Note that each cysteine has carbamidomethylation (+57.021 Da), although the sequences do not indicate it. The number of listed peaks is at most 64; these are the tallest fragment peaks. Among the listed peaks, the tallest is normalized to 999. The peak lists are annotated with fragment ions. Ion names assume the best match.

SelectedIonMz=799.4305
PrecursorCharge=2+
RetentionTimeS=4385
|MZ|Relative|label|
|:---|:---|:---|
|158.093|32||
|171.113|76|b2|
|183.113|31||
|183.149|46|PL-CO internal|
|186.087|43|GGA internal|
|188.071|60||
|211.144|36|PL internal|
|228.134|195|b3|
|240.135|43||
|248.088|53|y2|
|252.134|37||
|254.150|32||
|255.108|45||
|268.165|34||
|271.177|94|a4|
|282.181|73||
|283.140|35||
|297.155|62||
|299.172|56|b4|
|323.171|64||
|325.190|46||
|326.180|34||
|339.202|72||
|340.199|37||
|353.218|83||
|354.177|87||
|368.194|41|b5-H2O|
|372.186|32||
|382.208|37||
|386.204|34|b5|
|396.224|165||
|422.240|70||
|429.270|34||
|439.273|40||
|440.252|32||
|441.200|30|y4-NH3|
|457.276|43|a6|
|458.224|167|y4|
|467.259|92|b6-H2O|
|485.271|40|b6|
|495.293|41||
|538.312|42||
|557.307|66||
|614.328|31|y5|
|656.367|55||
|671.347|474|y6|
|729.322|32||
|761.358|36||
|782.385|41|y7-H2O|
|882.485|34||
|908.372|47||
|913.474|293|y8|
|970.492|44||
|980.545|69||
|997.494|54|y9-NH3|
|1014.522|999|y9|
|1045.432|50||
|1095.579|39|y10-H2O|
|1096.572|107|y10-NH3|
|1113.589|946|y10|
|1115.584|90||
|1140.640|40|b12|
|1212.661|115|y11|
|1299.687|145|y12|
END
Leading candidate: LGGASVVTLEGRPLND, 99%
PTMs: none; Formula: C68H116N20O24; Calculated mass: 1596.8471 Da; Precursor mass error: -0.4 ppm; Cleavages seen: 11 of 15; Measured neutral mass: 1596.846 Da; Order not shown by the fragments: L1-G2, L9-E10, P13-L14, N15-D16

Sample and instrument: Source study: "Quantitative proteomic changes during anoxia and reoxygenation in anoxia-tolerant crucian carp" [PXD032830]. Sample details: organism: Carassius carassius. For digestion, trypsin was used. Spectra from Q Exactive.